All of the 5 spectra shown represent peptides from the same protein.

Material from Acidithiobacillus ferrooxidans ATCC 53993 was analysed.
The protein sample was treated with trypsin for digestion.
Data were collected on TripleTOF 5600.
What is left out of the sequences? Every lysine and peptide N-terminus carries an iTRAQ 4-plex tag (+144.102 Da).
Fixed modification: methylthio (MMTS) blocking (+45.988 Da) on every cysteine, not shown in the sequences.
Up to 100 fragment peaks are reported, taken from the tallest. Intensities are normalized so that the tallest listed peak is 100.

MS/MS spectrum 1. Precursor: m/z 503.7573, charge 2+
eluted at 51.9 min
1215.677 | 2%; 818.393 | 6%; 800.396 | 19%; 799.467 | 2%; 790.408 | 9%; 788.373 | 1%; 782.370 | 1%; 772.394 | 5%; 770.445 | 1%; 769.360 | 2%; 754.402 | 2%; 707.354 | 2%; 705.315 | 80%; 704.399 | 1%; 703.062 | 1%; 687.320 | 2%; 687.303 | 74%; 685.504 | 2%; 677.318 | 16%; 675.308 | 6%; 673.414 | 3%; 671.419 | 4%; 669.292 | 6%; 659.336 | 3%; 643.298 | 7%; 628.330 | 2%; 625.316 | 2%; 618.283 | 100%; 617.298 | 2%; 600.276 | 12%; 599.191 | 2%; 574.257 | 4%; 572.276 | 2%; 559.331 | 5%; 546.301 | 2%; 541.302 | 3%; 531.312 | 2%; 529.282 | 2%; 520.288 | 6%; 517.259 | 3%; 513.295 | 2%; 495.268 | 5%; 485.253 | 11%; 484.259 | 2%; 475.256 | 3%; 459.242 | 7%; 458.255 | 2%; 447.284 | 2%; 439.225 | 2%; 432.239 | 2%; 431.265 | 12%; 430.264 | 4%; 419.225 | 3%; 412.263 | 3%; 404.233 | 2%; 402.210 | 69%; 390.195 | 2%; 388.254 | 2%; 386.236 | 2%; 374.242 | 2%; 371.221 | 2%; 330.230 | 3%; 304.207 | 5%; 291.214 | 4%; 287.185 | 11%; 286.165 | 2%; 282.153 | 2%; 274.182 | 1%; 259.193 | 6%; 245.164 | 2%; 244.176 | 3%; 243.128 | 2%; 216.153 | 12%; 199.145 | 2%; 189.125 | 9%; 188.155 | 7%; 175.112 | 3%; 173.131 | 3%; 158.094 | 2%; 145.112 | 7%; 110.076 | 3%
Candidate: AADTDSIIG
Confidence in the match: 0.99
Matched peaks:
ion	m/z
y2+	189.125
b2+	287.185
b3+	402.210
b5+	618.283
b6+	705.315
b7+	818.393
b4-H2O+	485.253
b5-H2O+	600.276
b6-H2O+	687.303
b7-H2O+	800.396
a1+	188.155
a2+	259.193
a6+	677.318
a7+	790.408

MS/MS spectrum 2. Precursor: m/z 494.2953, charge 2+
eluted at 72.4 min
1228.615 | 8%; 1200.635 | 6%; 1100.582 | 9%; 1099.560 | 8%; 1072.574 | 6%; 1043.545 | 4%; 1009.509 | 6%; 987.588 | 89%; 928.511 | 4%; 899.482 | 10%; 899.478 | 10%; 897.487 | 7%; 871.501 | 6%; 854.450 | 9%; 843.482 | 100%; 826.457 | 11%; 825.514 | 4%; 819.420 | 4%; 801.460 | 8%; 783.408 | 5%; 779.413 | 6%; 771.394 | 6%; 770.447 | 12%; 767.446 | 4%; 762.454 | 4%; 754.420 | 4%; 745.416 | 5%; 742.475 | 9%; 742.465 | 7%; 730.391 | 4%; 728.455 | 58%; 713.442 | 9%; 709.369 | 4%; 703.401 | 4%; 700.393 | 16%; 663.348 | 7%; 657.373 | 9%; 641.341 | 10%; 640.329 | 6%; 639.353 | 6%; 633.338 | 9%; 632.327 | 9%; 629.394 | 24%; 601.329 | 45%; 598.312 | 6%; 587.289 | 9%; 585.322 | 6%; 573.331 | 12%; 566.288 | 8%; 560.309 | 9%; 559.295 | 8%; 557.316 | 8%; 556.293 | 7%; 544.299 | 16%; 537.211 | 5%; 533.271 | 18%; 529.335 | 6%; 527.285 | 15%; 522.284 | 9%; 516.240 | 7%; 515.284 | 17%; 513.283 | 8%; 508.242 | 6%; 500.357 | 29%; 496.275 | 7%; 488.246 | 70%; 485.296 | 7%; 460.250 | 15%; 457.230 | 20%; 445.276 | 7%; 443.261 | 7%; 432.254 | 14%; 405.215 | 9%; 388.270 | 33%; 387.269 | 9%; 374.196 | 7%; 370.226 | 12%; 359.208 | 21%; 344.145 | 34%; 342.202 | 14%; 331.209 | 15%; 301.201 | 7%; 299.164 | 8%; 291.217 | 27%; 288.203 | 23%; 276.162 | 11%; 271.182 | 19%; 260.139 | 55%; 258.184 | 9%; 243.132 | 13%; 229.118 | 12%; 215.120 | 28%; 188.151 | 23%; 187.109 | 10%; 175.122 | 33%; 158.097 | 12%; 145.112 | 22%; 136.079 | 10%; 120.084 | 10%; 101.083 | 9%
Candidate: DVELVLR
Confidence in the match: 0.99
Matched peaks:
ion	m/z
y1+	175.122
y2+	288.203
y3+	387.269
y4+	500.357
y5+	629.394
y6+	728.455
b1+	260.139
b2+	359.208
b3+	488.246
b4+	601.329
b5+	700.393
a2+	331.209
a3+	460.250
a4+	573.331
p-H2O++	485.296
p+	987.588
int(VEL)	342.202

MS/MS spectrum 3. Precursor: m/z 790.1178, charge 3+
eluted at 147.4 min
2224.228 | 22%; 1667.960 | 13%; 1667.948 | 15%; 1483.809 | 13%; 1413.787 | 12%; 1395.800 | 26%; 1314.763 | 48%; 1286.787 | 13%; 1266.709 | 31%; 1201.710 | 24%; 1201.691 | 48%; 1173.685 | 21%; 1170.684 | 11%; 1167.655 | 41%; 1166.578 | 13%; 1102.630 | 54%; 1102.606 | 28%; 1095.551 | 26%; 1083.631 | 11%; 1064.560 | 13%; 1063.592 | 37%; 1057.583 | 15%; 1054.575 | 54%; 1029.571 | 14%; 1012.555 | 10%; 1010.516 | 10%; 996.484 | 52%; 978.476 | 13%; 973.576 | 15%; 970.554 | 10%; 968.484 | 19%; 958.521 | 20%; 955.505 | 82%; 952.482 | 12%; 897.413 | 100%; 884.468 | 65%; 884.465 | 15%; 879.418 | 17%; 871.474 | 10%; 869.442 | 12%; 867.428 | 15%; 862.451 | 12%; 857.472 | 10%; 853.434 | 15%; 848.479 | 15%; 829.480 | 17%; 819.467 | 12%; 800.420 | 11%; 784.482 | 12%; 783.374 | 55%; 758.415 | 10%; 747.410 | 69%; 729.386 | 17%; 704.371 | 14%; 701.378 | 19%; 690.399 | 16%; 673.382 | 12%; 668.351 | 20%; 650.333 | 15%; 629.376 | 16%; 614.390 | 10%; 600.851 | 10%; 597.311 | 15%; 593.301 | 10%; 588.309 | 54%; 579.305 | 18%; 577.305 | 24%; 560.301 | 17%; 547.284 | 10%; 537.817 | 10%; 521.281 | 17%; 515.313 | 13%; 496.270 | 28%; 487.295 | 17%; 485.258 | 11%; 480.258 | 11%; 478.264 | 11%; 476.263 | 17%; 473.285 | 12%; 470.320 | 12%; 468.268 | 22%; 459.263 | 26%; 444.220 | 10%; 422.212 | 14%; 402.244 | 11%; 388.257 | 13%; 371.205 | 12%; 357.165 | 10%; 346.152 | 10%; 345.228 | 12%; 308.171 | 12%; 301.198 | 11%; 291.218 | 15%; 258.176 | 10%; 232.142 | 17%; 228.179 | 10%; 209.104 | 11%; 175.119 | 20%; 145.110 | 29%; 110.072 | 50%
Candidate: SLNEIKEVLVAHGLTLGMR
Confidence in the match: 0.99
Matched peaks:
ion	m/z
y1+	175.119
y4+	476.263
y5+	577.305
y6+	690.399
y7+	747.410
y8+	884.468
y9+	955.505
y9++	478.264
y10+	1054.575
y11+	1167.655
y12+	1266.709
y13+	1395.800
y14+	1667.960
y17++	1012.555
b1+	232.142
b2+	345.228
b3+	459.263
b4+	588.309
b5+	701.378
b6+	973.576
b6++	487.295
b7+	1102.630
b8+	1201.710
b9+	1314.763
y3-NH3+	346.152
y6-NH3+	673.382
y8-NH3+	867.428
a9+	1286.787
int(VAH)	308.171
imm H	110.072
intact tag	145.110

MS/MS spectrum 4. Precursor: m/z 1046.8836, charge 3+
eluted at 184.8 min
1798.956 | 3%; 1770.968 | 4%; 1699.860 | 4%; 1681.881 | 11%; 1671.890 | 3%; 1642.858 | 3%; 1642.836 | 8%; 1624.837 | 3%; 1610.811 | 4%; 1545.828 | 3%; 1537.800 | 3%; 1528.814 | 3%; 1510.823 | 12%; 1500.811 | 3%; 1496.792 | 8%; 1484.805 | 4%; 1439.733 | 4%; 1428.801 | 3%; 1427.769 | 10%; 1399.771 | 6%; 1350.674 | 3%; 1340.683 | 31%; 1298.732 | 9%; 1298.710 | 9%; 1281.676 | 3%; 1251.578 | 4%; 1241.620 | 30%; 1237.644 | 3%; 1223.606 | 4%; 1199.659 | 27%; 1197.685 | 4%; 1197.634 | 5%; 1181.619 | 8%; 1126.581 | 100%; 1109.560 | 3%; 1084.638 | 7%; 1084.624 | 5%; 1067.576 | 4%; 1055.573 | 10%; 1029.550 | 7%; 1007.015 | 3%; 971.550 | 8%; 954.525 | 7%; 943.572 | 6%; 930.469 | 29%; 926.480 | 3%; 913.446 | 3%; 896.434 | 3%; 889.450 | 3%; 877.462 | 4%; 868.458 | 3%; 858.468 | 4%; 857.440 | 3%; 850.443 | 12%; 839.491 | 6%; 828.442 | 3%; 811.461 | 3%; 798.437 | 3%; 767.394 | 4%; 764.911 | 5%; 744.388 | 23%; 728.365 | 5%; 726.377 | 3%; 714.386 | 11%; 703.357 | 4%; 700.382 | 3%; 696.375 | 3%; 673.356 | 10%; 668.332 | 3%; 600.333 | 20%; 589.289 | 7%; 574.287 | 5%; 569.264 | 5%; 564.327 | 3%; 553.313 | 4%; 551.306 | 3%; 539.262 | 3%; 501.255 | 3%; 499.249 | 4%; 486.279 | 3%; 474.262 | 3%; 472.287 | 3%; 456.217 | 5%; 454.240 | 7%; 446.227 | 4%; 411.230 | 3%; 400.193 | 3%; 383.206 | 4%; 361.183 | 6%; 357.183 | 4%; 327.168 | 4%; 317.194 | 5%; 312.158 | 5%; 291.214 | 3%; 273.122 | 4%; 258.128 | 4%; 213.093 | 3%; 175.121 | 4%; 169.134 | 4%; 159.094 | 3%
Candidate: TDLDRLILDVETNGVVDPVWAVQEAAR
Confidence in the match: 0.99
Matched peaks:
ion	m/z
y1+	175.121
y3+	317.194
y4+	446.227
y5+	574.287
y6+	673.356
y7+	744.388
y8+	930.469
y9+	1029.550
y10+	1126.581
y11+	1241.620
y12+	1340.683
y13+	1439.733
y14+	1496.792
y15+	1610.811
y22++	1197.634
b2+	361.183
b3+	474.262
b4+	589.289
b6+	858.468
b7+	971.550
b7++	486.279
b8+	1084.638
b9+	1199.659
b9++	600.333
b10+	1298.732
b11+	1427.769
b11++	714.386
b12+	1528.814
b12++	764.911
b13+	1642.858
b14+	1699.860
b14++	850.443
b15+	1798.956
b17++	1007.015
y7-H2O+	726.377
y8-NH3+	913.446
y10-NH3+	1109.560
y11-H2O+	1223.606
b5-NH3+	728.365
b7-NH3+	954.525
b12-H2O+	1510.823
b13-H2O+	1624.837
b14-H2O+	1681.881
a11+	1399.771
a14+	1671.890
int(PVW)	383.206
int(PVWA)	454.240

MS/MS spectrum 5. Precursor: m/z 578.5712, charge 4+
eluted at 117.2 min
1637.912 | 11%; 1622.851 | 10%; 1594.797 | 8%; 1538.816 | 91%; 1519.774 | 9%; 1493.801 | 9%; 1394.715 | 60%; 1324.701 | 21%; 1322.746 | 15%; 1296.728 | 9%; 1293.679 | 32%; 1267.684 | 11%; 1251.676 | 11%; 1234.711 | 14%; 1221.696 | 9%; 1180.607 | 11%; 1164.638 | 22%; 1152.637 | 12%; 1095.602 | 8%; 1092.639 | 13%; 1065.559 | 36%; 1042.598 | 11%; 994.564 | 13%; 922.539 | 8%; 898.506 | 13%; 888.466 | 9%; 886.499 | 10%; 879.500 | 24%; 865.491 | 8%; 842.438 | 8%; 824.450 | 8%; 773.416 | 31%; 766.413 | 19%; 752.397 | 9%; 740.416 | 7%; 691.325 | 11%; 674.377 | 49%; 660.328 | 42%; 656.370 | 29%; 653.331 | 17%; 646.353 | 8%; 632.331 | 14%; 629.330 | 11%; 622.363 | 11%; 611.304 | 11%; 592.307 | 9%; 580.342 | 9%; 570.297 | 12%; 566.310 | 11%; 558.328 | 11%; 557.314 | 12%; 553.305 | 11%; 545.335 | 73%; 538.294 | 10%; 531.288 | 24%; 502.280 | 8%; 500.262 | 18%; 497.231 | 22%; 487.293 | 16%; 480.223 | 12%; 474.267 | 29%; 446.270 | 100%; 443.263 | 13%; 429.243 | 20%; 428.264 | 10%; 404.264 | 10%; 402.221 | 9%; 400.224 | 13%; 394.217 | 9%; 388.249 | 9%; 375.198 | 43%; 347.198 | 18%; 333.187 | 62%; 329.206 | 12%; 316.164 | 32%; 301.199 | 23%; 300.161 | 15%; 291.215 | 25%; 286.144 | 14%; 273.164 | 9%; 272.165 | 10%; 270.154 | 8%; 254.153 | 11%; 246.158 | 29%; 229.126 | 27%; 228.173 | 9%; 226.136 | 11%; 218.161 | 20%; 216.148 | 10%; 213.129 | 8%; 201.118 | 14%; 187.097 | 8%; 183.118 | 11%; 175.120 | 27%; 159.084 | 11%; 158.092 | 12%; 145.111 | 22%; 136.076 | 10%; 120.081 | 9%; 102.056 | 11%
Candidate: TEVGELLRPQGVDVEVISAR
Confidence in the match: 0.99
Matched peaks:
ion	m/z
y1+	175.120
y3+	333.187
y4+	446.270
y5+	545.335
y6+	674.377
y8+	888.466
y18+++	646.353
b1+	246.158
b2+	375.198
b3+	474.267
b4+	531.288
b5+	660.328
b6+	773.416
b7+	886.499
b8+	1042.598
b13+	1538.816
b14+	1637.912
y1-NH3+	158.092
y2-NH3+	229.126
y3-NH3+	316.164
y4-H2O+	428.264
y4-NH3+	429.243
y6-H2O+	656.370
y12-H2O+	1251.676
a1+	218.161
a2+	347.198
a5+	632.331
int(PQGVD)	497.231
imm E	102.056

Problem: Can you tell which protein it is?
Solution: DNA-directed RNA polymerase subunit alpha (rpoA, A0A2W1K6M9).

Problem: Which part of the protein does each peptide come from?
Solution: TEVGELLRPQGVDVEVISAR (2-21), DVELVLR (135-141), TDLDRLILDVETNGVVDPVWAVQEAAR (192-218), SLNEIKEVLVAHGLTLGMR (297-315), AADTDSIIG (331-339).

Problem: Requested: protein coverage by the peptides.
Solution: 82 of 339 amino acid residues (24%).